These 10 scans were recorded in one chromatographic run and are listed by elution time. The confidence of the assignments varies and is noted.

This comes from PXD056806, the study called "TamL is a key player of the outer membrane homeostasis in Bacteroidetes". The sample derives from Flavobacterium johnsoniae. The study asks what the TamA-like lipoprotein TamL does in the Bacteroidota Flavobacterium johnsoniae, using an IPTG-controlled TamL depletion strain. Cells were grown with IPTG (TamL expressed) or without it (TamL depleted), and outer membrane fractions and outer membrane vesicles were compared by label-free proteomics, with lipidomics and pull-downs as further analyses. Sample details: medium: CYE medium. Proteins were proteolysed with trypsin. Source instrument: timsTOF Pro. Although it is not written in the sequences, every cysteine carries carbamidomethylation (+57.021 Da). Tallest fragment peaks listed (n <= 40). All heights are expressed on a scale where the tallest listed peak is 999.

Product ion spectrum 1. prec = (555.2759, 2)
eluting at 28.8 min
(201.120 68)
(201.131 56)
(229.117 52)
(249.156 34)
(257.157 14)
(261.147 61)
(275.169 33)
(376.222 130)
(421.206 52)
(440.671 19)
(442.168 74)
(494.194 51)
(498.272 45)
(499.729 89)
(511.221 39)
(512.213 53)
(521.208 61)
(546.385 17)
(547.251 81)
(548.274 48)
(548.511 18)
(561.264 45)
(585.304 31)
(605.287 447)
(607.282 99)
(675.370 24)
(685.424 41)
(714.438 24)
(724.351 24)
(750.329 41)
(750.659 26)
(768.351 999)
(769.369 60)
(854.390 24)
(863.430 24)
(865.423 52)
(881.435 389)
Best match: DLIYGGDTQK
Match confidence: 99%
Alternative assignments: none in contention
Ion assignments: 201.120 a2, 229.117 b2, 275.169 y2, 376.222 y3, 548.274 y5, 605.287 y6, 750.329 y7-H2O, 768.351 y7, 863.430 y8-H2O, 881.435 y8

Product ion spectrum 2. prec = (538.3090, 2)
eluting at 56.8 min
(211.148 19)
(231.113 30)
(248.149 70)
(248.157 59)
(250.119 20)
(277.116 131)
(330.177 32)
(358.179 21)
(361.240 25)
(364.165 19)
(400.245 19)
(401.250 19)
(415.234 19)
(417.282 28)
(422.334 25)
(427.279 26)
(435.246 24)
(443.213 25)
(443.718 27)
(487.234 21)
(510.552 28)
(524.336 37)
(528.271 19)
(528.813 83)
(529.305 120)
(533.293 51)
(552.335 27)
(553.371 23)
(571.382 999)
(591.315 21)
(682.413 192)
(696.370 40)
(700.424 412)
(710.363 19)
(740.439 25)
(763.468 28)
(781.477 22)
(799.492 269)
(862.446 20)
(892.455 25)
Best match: Q[Deamidated]FVEPLITK
Match confidence: 75%
Alternative assignments: QFVEPLITK at M+1 (confidence 20%)
Ion assignments (first sequence): 248.157 y2, 277.116 b2, 358.179 b3-H2O, 361.240 y3, 400.245 y7^2, 529.305 prec-H2O^2, 553.371 y5-H2O, 571.382 y5, 682.413 y6-H2O, 700.424 y6, 781.477 y7-H2O, 799.492 y7

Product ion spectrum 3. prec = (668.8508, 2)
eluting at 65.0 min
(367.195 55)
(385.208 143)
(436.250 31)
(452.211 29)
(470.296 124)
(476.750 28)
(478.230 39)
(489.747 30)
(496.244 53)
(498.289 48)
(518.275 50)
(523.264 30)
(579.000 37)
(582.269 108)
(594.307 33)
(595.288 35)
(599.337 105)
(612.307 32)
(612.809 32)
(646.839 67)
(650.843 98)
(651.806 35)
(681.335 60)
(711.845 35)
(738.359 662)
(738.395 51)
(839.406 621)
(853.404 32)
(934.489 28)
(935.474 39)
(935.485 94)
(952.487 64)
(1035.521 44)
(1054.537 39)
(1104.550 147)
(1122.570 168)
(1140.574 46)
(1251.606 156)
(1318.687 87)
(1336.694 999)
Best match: LTST[Dehydrated]ITGVEMFR
Match confidence: 85%
Alternative assignments: none in contention
Ion assignments: 367.195 b4-H2O, 385.208 b4, 470.296 a5, 476.750 y8^2, 498.289 b5, 518.275 y9^2, 582.269 y4, 599.337 b6, 612.307 y11^2, 612.809 y11^2 13C, 681.335 y5, 738.359 y6, 839.406 y7, 934.489 y8-H2O, 935.474 y8-NH3, 952.487 y8, 1035.521 y9, 1104.550 y10-H2O, 1122.570 y10, 1336.694 prec

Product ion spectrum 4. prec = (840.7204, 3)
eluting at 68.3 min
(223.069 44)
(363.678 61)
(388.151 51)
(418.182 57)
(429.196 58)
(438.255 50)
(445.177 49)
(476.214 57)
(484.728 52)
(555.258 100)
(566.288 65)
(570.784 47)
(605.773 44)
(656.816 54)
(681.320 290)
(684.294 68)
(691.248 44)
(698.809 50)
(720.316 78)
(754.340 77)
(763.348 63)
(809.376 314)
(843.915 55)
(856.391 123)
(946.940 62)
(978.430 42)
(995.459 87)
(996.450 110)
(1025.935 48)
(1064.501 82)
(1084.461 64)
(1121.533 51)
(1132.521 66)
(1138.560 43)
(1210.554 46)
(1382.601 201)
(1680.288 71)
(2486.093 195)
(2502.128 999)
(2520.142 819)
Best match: QEFSHPELLGN[Deamidated]GTNWQDEVYR
Match confidence: 85%
Alternative assignments: none in contention
Ion assignments: 388.151 b3-NH3, 476.214 b8-NH3^2, 484.728 b8^2, 555.258 y8^2, 566.288 y4, 605.773 y9^2, 681.320 y5, 720.316 y12^2, 754.340 b14-H2O^2, 763.348 b14^2, 809.376 y6, 856.391 b15^2, 978.430 y7-NH3, 995.459 y7, 1064.501 b9-NH3, 1121.533 b10-NH3, 1138.560 b10, 1210.554 y9, 1382.601 y11, 2520.142 prec

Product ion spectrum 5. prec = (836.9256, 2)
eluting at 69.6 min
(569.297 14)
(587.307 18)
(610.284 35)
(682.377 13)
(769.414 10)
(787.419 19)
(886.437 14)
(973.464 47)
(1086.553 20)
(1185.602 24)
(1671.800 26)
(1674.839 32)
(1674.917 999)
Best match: STGEIVISYLGYENK
Match confidence: 90%
Alternative assignments: none in contention
Ion assignments: 569.297 b6-H2O, 587.307 b6, 610.284 y5, 682.377 b7-H2O, 769.414 b8-H2O, 787.419 b8, 886.437 y7, 973.464 y8, 1086.553 y9, 1185.602 y10

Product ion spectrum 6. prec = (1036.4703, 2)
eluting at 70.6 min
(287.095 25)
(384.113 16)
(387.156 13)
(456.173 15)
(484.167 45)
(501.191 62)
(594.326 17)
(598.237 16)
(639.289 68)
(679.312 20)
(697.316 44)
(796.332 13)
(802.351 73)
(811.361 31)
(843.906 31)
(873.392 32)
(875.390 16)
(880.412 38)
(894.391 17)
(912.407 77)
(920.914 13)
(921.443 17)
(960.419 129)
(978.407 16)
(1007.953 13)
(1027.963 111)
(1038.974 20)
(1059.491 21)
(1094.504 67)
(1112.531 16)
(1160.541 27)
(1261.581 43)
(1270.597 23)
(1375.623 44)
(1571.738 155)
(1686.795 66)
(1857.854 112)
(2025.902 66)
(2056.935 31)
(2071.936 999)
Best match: DVN[Deamidated]GNPVNTTVSAYDYWR
Match confidence: 85%
Alternative assignments: DVNGN[Deamidated]PVNTTVSAYDYWR (confidence 15%)
Ion assignments (first sequence): 387.156 b4, 484.167 b5-NH3, 501.191 b5, 598.237 b6, 639.289 y4, 679.312 b7-H2O, 697.316 b7, 802.351 y5, 811.361 b8, 873.392 y6, 894.391 b9-H2O, 912.407 b9, 920.914 y16-NH3^2, 960.419 y7, 1027.963 prec-NH3^2, 1059.491 y8, 1094.504 b11-H2O, 1112.531 b11, 1160.541 y9, 1261.581 y10, 1270.597 b13, 1375.623 y11, 1571.738 y13, 1857.854 y16, 2071.936 prec

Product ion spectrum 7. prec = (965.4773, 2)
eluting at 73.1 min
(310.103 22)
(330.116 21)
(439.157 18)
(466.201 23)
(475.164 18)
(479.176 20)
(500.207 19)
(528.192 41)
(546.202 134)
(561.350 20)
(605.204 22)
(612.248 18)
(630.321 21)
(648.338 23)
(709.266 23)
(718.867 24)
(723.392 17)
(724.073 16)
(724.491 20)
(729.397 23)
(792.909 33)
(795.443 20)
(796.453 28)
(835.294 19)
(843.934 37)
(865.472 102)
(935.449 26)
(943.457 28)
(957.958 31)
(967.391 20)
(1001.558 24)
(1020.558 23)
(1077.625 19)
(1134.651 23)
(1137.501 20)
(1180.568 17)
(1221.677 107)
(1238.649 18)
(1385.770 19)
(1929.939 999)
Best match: N[Deamidated]ETEAYSGLVAAYDKLGK
Match confidence: 75%
Alternative assignments: none in contention
Ion assignments: 475.164 b4, 528.192 b5-H2O, 546.202 b5, 709.266 b6, 723.392 y6, 792.909 y15^2, 865.472 y8, 1077.625 y10, 1134.651 y11, 1221.677 y12, 1929.939 prec

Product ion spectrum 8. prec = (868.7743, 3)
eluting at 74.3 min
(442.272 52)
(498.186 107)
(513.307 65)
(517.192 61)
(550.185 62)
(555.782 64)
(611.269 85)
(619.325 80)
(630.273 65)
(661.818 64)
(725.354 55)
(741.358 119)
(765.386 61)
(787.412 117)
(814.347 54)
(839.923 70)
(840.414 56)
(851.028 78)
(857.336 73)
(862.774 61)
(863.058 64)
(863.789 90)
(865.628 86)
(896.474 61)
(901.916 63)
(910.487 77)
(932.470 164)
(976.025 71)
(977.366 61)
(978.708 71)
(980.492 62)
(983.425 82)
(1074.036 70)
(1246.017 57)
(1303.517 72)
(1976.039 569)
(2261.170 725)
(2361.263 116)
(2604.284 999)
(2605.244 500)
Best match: EDVN[Deamidated]GLIALNNTNRPQLFENFGK
Match confidence: 50%
Alternative assignments: none in contention
Ion assignments: 498.186 b5-H2O, 611.269 b6-H2O, 741.358 y6, 839.923 y14^2, 862.774 prec-H2O^3, 1976.039 y17, 2261.170 y20

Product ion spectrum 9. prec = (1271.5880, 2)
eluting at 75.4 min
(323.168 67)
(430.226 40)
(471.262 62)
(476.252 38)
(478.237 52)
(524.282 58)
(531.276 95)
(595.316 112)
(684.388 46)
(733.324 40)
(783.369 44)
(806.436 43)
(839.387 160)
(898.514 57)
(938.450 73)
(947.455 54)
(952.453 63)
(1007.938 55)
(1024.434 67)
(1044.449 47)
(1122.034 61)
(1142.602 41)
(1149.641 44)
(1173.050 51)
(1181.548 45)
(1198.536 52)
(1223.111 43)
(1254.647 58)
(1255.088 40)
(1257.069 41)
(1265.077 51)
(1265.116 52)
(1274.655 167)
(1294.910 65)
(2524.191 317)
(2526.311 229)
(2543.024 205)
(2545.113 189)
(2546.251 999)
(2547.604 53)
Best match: VTTGATSN[Deamidated]NVFSNYFVEDASYVR
Match confidence: 40%
Alternative assignments: VTTGATSNN[Deamidated]VFSNYFVEDASYVR (confidence 30%); VTTGATSNNVFSN[Deamidated]YFVEDASYVR (confidence 15%)
Ion assignments (first sequence): 430.226 b5, 524.282 y4, 531.276 b6, 595.316 y5, 733.324 b8, 839.387 y7, 938.450 y8

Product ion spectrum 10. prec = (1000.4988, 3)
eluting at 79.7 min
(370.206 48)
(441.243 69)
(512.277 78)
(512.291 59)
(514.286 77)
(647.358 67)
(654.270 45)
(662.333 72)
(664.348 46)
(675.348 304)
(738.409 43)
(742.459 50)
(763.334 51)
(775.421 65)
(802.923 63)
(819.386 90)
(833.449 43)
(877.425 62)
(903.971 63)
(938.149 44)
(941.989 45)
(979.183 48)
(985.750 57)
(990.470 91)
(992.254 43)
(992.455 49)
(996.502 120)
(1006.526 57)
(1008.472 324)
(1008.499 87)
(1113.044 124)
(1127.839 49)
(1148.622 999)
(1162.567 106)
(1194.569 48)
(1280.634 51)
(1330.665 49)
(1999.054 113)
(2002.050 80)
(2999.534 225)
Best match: AAVQAAYTTMWNSQ[Deamidated]IDVPLYIGSEEIK
Match confidence: 50%
Alternative assignments: AAVQAAYTTMWN[Deamidated]SQIDVPLYIGSEEIK (confidence 25%); AAVQAAYTTMWNSQIDVPLYIGSEEIK at M+1 (confidence 10%)
Ion assignments (first sequence): 370.206 b4, 441.243 b5, 512.277 b6, 662.333 y6, 675.348 b7, 738.409 y13^2, 775.421 y7, 802.923 y14^2, 877.425 b9, 990.470 b10-H2O, 996.502 y17^2, 1008.472 b10, 1148.622 y10, 1194.569 b11